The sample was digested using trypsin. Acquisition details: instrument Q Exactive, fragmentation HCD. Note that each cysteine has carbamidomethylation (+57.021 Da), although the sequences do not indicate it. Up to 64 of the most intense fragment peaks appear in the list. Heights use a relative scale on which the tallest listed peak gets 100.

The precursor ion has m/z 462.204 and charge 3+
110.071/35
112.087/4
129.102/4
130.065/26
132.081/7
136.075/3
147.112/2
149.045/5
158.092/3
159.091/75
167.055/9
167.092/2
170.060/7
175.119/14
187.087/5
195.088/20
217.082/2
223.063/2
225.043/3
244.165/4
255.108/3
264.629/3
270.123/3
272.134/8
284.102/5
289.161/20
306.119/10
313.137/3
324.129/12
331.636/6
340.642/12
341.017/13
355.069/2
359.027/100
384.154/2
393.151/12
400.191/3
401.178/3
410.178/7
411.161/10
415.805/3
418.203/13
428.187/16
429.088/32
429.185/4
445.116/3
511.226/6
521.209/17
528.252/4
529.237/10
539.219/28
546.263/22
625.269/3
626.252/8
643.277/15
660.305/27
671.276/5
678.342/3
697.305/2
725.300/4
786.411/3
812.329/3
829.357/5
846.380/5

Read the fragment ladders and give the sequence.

The precursor at m/z 462.204, charge 3+, has a neutral mass of 1383.590 Da.

From the C-terminus, the y series, with water plus one proton (19.018) as its origin:
y1 175.119: +156.101 = R
y2 289.161: +114.042 = N
y3 418.203: +129.042 = E
y4 546.263: +128.060 = Q
y5 660.305: +114.042 = N
y6 846.380: +186.075 = W
Step from the last y ion to MH+: 538.22 = a gap of unknown composition

For the b series, read from the N-terminus and start from a proton (1.007):
b2 195.088: +194.081 = maybe G + H; order not shown
b3 324.129: +129.041 = E
b4 411.161: +87.032 = S
b5 539.219: +128.058 = Q
b6 725.300: +186.081 = W

Sequence with mass gaps: [194.081 Da]ESQWNQENR.

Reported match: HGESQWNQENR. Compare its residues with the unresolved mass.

HG accounts for the 194.081 gap (calc. 194.080).
Total: 1383.592 Da calculated, 1383.590 Da from the precursor.

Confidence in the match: confident
What each peak is:
  175.12 y1
  289.16 y2
  418.20 y3
  546.26 y4
  660.31 y5
  846.38 y6
  195.09 b2
  324.13 b3
  411.16 b4
  539.22 b5
  725.30 b6
  158.09 y1-NH3
  272.13 y2-NH3
  400.19 y3-H2O
  401.18 y3-NH3
  528.25 y4-H2O
  529.24 y4-NH3
  264.63 y4-H2O(2+)
  643.28 y5-NH3
  829.36 y6-NH3
  306.12 b3-H2O
  393.15 b4-H2O
  521.21 b5-H2O
  167.09 a2
  511.23 a5
  697.31 a6
  217.08 internal ES
  429.19 internal QWN
  110.07 immonium H
  112.09 immonium R-NH3
  159.09 immonium W